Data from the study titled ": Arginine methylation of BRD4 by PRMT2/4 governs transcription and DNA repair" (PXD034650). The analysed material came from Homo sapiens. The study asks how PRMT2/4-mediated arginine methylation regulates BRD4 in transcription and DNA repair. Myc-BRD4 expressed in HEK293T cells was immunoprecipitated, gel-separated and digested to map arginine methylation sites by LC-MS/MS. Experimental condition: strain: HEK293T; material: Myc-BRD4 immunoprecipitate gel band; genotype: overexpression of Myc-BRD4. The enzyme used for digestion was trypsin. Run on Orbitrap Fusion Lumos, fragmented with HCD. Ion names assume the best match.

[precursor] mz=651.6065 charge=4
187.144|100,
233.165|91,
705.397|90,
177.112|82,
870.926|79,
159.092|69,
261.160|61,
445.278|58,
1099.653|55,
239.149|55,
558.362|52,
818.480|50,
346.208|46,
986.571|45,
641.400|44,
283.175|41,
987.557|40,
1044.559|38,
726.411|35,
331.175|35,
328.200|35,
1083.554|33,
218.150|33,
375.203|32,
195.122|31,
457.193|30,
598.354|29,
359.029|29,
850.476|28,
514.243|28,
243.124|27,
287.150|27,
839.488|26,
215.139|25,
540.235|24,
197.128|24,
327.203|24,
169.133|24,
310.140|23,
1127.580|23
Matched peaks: 218.150 (y2), 233.165 (a2), 261.160 (b2), 328.200 (y3-H2O), 346.208 (y3), 445.278 (y4), 457.193 (PTEE internal), 558.362 (y5), 641.400 (y6-CH4SO), 705.397 (y6), 818.480 (y7), 986.571 (b8), 1099.653 (b9)
ID: LFLQKINELPTEETEIM[Oxidation]IVQAK - 90%
PTMs: oxidation on M17 | Elemental formula: C117H195N27O37S | Calculated monoisotopic mass: 2602.3928 Da | Precursor mass error: +1.6 ppm | Species: Homo sapiens | Precursor neutral mass: 2602.397 Da